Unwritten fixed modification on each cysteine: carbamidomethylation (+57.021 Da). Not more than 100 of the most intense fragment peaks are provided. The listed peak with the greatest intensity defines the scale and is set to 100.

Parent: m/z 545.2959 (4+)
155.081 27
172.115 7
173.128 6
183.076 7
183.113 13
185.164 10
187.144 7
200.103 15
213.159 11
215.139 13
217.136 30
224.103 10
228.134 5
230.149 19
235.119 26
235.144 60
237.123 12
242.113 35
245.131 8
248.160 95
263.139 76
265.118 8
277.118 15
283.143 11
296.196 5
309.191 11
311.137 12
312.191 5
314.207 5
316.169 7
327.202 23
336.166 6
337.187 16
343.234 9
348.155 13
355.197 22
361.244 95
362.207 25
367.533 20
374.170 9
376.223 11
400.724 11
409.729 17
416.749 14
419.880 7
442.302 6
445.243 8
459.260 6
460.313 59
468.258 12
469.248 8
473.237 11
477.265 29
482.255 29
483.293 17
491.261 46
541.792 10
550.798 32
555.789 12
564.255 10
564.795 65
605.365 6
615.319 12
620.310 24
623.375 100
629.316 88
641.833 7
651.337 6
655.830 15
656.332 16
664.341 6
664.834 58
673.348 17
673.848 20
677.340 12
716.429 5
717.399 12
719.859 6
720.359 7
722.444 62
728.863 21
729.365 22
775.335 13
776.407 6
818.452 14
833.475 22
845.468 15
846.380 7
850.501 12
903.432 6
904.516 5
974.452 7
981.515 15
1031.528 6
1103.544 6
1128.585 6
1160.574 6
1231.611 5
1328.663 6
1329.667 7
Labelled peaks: 248.160: y2 +TK; 361.244: y3 +L; 460.313: y4 +V; 623.375: y5 +Y; 312.191: y5^2; 722.444: y6 +V; 850.501: y7 +Q; 155.081: b2 +PG; 242.113: b3 +S; 355.197: b4 +I; 483.293: b5 +K; 717.399: b7 +PH; 818.452: b8 +T; 409.729: b8^2; 981.515: b9 +Y; 491.261: b9^2; 1128.585: b10 +F; 564.795: b10^2; 629.316: b11^2 +E; 419.880: b11^3; 1328.663: b12 +A; 664.834: b12^2; 728.863: b13^2 +Q; 230.149: y2-H2O; 343.234: y3-H2O; 442.302: y4-H2O; 605.365: y5-H2O; 833.475: y7-NH3; 416.749: y7-H2O^2; 904.516: y8-NH3; 224.103: b3-H2O; 337.187: b4-H2O; 400.724: b8-H2O^2; 482.255: b9-H2O^2; 555.789: b10-H2O^2; 620.310: b11-H2O^2; 655.830: b12-H2O^2; 719.859: b13-H2O^2; 327.202: a4; 185.164: internal-VL-CO; 187.144: internal-LT-CO; 200.103: internal-AQ; 213.159: internal-VL; 215.139: internal-LT; 228.134: internal-QV; 235.119: internal-PH; 235.144: internal-VY-CO; 237.123: internal-TY-CO; 263.139: internal-VY; 265.118: internal-TY; 277.118: internal-FE; 283.143: internal-YF-CO; 296.196: internal-VLT-H2O; 311.137: internal-YF; 314.207: internal-VLT; 336.166: internal-PHT; 348.155: internal-FEA; 362.207: internal-VYV; 376.223: internal-YVL; 775.335: internal-PHTYFE; 656.332: b12-H2O^2 13C; 720.359: b13-H2O^2 13C; 729.365: b13^2 13C; 1329.667: b12 13C
Possible sequences:
1) PGSIKPHTYFEAQVYVLTK | firm
Monoisotopic mass: 2177.1521 Da | Error: +1.1 ppm | Backbone bonds with an ion: 15 of 18 | Species: Acetivibrio thermocellus | Neutral mass: 2177.154 Da | Stretches of unproven order: P1-G2, P6-H7, T18-K19

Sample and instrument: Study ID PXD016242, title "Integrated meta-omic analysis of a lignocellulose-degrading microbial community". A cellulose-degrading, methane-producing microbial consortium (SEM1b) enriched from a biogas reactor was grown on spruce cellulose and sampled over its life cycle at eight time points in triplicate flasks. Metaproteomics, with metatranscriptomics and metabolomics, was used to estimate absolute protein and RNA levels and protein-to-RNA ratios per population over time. Sample details: organism: SEM1b microbial consortium (Ruminiclostridium thermocellum, Coprothermobacter proteolyticus, Methanothermobacter thermautotrophicus and others); material: cells from culture; medium: spruce cellulose medium; time: 13 h. The proteins underwent trypsin digestion. Fragmentation: HCD; instrument: Q Exactive.